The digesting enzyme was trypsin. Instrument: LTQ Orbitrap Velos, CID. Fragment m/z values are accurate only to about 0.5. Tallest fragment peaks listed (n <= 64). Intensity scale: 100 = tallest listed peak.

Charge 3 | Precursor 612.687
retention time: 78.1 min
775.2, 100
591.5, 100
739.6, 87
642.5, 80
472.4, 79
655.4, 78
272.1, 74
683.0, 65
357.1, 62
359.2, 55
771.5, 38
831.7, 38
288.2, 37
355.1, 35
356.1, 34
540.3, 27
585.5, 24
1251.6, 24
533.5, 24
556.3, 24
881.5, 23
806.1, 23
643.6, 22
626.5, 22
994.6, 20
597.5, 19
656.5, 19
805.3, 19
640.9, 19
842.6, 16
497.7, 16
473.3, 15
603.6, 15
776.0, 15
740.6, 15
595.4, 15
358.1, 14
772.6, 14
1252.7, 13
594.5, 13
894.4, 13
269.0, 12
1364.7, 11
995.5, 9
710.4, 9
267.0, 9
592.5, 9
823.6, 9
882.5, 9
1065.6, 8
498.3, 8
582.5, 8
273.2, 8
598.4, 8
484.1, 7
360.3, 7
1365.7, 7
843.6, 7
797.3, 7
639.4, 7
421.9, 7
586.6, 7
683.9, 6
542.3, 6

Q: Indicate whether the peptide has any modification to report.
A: The answer is no.

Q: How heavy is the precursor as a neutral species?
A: M = (m/z − 1.00728) × 3 = 1835.039 Da.

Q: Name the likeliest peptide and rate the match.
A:
1) LLEAEVPEIAEGLIAIR (prob. 0.99)

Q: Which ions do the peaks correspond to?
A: 288.2 [y2], 359.2 [y3], 472.4 [y4], 585.5 [y5], 642.5 [y6], 771.5 [y7], 842.6 [y8], 421.9 [y8 2+], 591.5 [y11 2+], 640.9 [y12 2+], 805.3 [y15 2+], 556.3 [b5], 655.4 [b6], 881.5 [b8], 994.6 [b9], 497.7 [b9 2+], 1065.6 [b10], 533.5 [b10 2+], 1251.6 [b12], 626.5 [b12 2+], 1364.7 [b13], 683.0 [b13 2+], 739.6 [b14 2+], 775.2 [b15 2+], 831.7 [b16 2+], 582.5 [y11-H2O 2+], 360.3 [y3 isotope], 473.3 [y4 isotope], 586.6 [y5 isotope], 643.6 [y6 isotope], 656.5 [b6 isotope], 772.6 [y7 isotope], 843.6 [y8 isotope], 882.5 [b8 isotope], 995.5 [b9 isotope], 1252.7 [b12 isotope], 1365.7 [b13 isotope]

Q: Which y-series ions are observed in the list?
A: y2, y3, y4, y5, y6, y7, y8, y11, y12 and y15.

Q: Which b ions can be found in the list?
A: b5, b6, b8, b9, b10, b12, b13, b14, b15 and b16.

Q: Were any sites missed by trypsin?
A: Missed sites: 0.

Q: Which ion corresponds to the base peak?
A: m/z 775.2 is labelled b15 2+, which refers to the first 15 residues (LLEAEVPEIAEGLIA), charge 2+.